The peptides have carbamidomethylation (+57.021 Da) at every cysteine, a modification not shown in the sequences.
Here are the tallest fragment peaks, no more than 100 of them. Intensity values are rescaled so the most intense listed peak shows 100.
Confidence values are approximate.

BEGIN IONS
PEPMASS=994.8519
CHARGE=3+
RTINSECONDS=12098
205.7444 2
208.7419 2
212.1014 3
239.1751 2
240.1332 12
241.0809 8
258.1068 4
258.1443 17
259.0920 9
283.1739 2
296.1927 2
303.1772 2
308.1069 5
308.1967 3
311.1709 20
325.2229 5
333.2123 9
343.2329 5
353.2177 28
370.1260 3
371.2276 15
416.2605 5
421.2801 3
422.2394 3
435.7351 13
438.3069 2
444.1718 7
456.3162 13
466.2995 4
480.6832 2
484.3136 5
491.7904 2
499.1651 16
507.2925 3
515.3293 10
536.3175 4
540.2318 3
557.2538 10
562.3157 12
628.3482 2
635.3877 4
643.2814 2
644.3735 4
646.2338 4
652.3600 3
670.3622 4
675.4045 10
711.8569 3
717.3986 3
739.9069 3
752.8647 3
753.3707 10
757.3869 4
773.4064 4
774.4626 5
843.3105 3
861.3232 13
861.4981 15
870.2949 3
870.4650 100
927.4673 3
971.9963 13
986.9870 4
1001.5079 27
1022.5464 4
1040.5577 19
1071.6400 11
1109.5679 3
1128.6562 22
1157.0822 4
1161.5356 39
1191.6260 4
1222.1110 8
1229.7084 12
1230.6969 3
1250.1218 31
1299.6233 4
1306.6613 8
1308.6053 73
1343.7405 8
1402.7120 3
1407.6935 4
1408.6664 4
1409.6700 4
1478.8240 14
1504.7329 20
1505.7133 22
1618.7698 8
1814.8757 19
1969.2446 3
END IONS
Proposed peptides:
1. GLSLLGEEQIKPVNPVFCMPEEVLQR	almost certain, 99%
Matched intensity: 68%; From protein: Geranylgeranyl transferase type-2 subunit beta (RABGGTB, P53611); Taxon: Homo sapiens; Neutral mass: 2981.534 Da; Order not shown by the fragments: G1-S3, G6-E7, E8-Q9, P12-V13, P15-V16, Q25-R26
Assigned peaks:
m/z 303.1772: y2 +QR
m/z 416.2605: y3 +L
m/z 515.3293: y4 +V
m/z 644.3735: y5 +E
m/z 773.4064: y6 +E
m/z 870.4650: y7 +P
m/z 435.7351: y7++
m/z 1001.5079: y8 +M
m/z 1161.5356: y9 +C
m/z 1308.6053: y10 +F
m/z 1504.7329: y12 +PV
m/z 752.8647: y12++
m/z 1618.7698: y13 +N
m/z 1814.8757: y15 +PV
m/z 971.9963: y16++ +K
m/z 1157.0822: y19++ +EQI
m/z 1250.1218: y21++ +GE
m/z 1306.6613: y22++ +L
m/z 258.1443: b3 +GLS
m/z 371.2276: b4 +L
m/z 484.3136: b5 +L
m/z 927.4673: b9
m/z 1040.5577: b10 +I
m/z 1478.8240: b14
m/z 739.9069: b14++
m/z 240.1332: b3-H2O
m/z 353.2177: b4-H2O
m/z 466.2995: b5-H2O
m/z 652.3600: b7-H2O
m/z 1022.5464: b10-H2O
m/z 343.2329: a4
m/z 456.3162: a5
m/z 212.1014: NP internal
m/z 241.0809: EE-H2O internal
m/z 258.1068: EQ internal
m/z 259.0920: EE internal
m/z 308.1069: FC internal
m/z 311.1709: PVN internal
m/z 325.2229: KPV internal
m/z 438.3069: IKPV internal
m/z 444.1718: GEEQ internal
m/z 507.2925: PVNPV internal

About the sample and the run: The sample analysed here came from Homo sapiens. Sample details: strain: K562; treatment: none (nuclear proteome); extract: nuclear extract, FASP digest; method: label-free, SAX fractionation; fraction: SAX pH 3. Which fragmentation method? HCD.